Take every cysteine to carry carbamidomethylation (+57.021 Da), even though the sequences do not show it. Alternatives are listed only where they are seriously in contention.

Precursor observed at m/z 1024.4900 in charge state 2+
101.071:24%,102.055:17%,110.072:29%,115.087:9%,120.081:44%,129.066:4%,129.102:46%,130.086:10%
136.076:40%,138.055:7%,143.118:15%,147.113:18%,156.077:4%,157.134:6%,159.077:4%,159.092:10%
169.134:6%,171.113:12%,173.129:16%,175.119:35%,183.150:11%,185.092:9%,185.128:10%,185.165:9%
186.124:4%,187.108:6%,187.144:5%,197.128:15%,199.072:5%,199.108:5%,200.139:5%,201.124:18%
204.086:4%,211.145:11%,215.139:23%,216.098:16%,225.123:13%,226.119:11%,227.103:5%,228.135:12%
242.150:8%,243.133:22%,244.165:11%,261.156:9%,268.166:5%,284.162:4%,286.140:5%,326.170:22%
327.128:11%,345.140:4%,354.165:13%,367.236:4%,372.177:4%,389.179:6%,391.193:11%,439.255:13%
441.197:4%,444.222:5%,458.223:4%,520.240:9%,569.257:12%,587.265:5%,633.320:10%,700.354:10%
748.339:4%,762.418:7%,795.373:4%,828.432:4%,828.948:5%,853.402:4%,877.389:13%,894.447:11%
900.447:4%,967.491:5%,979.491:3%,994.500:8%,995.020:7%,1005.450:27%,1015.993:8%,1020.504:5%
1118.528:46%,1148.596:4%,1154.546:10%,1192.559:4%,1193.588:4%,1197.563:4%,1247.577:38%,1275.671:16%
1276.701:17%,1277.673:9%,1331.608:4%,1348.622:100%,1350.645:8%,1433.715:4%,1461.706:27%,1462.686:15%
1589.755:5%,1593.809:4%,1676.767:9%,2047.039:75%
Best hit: ELESQITELQEDLESER
Match confidence: confident
Mods: none; Explained intensity: 40%; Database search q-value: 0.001; Source protein: Myosin-9 (MYH9, P14105); Organism: Gallus gallus
Ion assignments:
y1: 175.119
y3: 391.193
y4: 520.240
y5: 633.320
y6: 748.339
y7: 877.389
y8: 1005.450
y9: 1118.528
y10: 1247.577
y11: 1348.622
y12: 1461.706
y13: 1589.755
y13 2+: 795.373
b2: 243.133
b3: 372.177
b5: 587.265
b6: 700.354
y11-NH3: 1331.608
b2-H2O: 225.123
b3-H2O: 354.165
b4-H2O: 441.197
b5-H2O: 569.257
b10-NH3: 1154.546
a1: 102.055
a2: 215.139
int(ESQ-H2O): 327.128
int(ESQ): 345.140
int(LESQ): 458.223
immonium Q: 101.071

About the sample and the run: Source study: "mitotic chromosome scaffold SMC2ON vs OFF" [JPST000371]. Species sampled: Gallus gallus. Recorded for this sample: material: mitotic chromosome scaffold; silac mix: SMC2 on versus SMC2 off. The protease here was trypsin. Tandem mass spectra were obtained on LTQ Orbitrap Velos.